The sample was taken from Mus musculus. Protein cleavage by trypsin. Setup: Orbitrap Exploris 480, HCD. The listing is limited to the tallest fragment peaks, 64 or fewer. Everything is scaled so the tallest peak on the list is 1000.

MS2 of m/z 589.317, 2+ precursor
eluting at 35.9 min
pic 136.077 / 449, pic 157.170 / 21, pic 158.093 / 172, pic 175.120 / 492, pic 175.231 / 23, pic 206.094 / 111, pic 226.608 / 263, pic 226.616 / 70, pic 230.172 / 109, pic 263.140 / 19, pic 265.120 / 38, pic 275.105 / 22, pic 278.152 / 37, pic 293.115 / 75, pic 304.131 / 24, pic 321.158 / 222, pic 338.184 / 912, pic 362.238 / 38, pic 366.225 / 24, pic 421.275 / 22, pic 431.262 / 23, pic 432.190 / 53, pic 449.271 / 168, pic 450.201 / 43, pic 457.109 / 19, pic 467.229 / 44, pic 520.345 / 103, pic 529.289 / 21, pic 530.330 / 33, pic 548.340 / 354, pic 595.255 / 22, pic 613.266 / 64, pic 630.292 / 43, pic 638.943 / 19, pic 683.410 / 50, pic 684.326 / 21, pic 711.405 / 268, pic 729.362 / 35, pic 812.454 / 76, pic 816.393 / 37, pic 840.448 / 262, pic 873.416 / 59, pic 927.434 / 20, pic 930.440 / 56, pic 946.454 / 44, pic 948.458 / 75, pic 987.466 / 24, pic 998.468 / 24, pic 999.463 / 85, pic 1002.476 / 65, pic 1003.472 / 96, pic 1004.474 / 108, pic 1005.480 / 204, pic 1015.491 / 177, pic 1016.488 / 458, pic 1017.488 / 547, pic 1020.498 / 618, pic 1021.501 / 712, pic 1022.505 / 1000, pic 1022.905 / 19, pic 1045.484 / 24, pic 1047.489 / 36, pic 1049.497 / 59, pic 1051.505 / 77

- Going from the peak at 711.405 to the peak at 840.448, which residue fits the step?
  Subtraction gives 129.043, which matches the residue mass of glutamate (E) (129.043).

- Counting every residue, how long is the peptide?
  Length: 7 residues.

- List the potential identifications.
  [TMTpro]-GSVYEYR - firm, 99%

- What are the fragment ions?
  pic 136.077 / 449 [imm. Y], pic 157.170 / 21 [none], pic 158.093 / 172 [y(1)-NH3], pic 175.120 / 492 [y(1)], pic 175.231 / 23 [none], pic 206.094 / 111 [none], pic 226.608 / 263 [none], pic 226.616 / 70 [none], pic 230.172 / 109 [none], pic 263.140 / 19 [none], pic 265.120 / 38 [none], pic 275.105 / 22 [none], pic 278.152 / 37 [none], pic 293.115 / 75 [none], pic 304.131 / 24 [none], pic 321.158 / 222 [y(2)-NH3], pic 338.184 / 912 [y(2)], pic 362.238 / 38 [b(1)], pic 366.225 / 24 [none], pic 421.275 / 22 [a(2)], pic 431.262 / 23 [b(2)-H2O], pic 432.190 / 53 [none], pic 449.271 / 168 [b(2)], pic 450.201 / 43 [y(3)-NH3], pic 457.109 / 19 [none], pic 467.229 / 44 [y(3)], pic 520.345 / 103 [a(3)], pic 529.289 / 21 [none], pic 530.330 / 33 [b(3)-H2O], pic 548.340 / 354 [b(3)], pic 595.255 / 22 [none], pic 613.266 / 64 [y(4)-NH3], pic 630.292 / 43 [y(4)], pic 638.943 / 19 [none], pic 683.410 / 50 [a(4)], pic 684.326 / 21 [none], pic 711.405 / 268 [b(4)], pic 729.362 / 35 [y(5)], pic 812.454 / 76 [a(5)], pic 816.393 / 37 [y(6)], pic 840.448 / 262 [b(5)], pic 873.416 / 59 [none], pic 927.434 / 20 [none], pic 930.440 / 56 [none], pic 946.454 / 44 [none], pic 948.458 / 75 [none], pic 987.466 / 24 [none], pic 998.468 / 24 [none], pic 999.463 / 85 [none], pic 1002.476 / 65 [none], pic 1003.472 / 96 [none], pic 1004.474 / 108 [none], pic 1005.480 / 204 [none], pic 1015.491 / 177 [none], pic 1016.488 / 458 [none], pic 1017.488 / 547 [none], pic 1020.498 / 618 [none], pic 1021.501 / 712 [none], pic 1022.505 / 1000 [none], pic 1022.905 / 19 [none], pic 1045.484 / 24 [none], pic 1047.489 / 36 [none], pic 1049.497 / 59 [none], pic 1051.505 / 77 [none]

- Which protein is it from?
  5-oxoprolinase (Oplah, Q8K010), residues 1276 to 1282.